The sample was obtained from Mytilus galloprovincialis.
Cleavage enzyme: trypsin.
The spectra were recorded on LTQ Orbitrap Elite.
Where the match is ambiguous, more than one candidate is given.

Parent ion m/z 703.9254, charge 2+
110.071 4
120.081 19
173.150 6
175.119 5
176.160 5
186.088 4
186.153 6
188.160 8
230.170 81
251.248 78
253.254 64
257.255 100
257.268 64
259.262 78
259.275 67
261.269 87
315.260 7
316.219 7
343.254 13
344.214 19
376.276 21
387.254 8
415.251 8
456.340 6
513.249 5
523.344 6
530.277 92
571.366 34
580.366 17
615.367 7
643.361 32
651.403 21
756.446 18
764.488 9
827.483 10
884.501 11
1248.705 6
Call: (+229.16)-NADIIAGFK(+229.16) (prob. 0.99)
Chemical formula: C59[13C]8H109N13[15N]2O17
Calculated mass: 1405.8335 Da
Precursor mass error: +2.0 ppm
Matched intensity: 38%
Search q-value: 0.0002
Precursor neutral mass: 1405.836 Da
Stretches of unproven order: none
Identified fragments: 376.276 = y1 | 523.344 = y2 | 580.366 = y3 | 651.403 = y4 | 764.488 = y5 | 344.214 = b1 | 415.251 = b2 | 530.277 = b3 | 643.361 = b4 | 756.446 = b5 | 827.483 = b6 | 884.501 = b7 | 513.249 = b3-17 | 316.219 = a1 | 387.254 = a2 | 615.367 = a4 | 120.081 = imm(F) | 230.170 = cleaved tag